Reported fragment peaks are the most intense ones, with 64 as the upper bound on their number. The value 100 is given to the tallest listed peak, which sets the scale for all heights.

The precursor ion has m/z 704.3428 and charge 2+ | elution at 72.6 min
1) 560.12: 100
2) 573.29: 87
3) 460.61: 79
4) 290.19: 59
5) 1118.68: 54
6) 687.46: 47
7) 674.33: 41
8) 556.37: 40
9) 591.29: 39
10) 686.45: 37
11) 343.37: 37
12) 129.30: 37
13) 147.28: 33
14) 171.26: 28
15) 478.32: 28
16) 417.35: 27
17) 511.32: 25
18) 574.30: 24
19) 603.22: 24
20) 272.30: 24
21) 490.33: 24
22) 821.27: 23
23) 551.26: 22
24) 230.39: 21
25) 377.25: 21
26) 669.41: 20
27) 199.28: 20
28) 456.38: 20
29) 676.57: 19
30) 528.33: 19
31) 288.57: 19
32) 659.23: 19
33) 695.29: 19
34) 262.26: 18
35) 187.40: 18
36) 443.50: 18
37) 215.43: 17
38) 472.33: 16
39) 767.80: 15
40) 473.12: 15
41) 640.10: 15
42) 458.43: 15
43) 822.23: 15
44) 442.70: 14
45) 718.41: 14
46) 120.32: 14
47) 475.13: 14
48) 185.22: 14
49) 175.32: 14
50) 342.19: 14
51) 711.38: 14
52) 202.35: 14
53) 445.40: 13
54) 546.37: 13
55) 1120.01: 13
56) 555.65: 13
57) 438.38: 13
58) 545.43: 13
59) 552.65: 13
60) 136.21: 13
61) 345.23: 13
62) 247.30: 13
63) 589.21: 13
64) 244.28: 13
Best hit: EC[+57.0215]PSIFAWEIR
Posterior probability: 99%
Mods: carbamidomethylation on C2 | Calculated monoisotopic mass: 1406.6653 Da | Error: +4.1 ppm | Explained intensity: 28% | Backbone bonds with an ion: 8 of 10 | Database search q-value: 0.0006 | Order not fixed by the main ion series: S4-I5, E9-I10
Interpreted peaks:
175.32  y1
417.35  y3
603.22  y4
674.33  y5
821.27  y6
511.32  y8 2+
1118.68  y9
560.12  y9 2+
640.10  y10 2+
290.19  b2
262.26  a2
695.29  precursor-H2O 2+
120.32  imm. F
822.23  y6 isotope

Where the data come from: The sample originates from Mus musculus. Cleaved with trypsin. Fragmentation: HCD; instrument: Orbitrap Fusion Lumos. Fragment masses are of low resolution, good to about 0.5 m/z.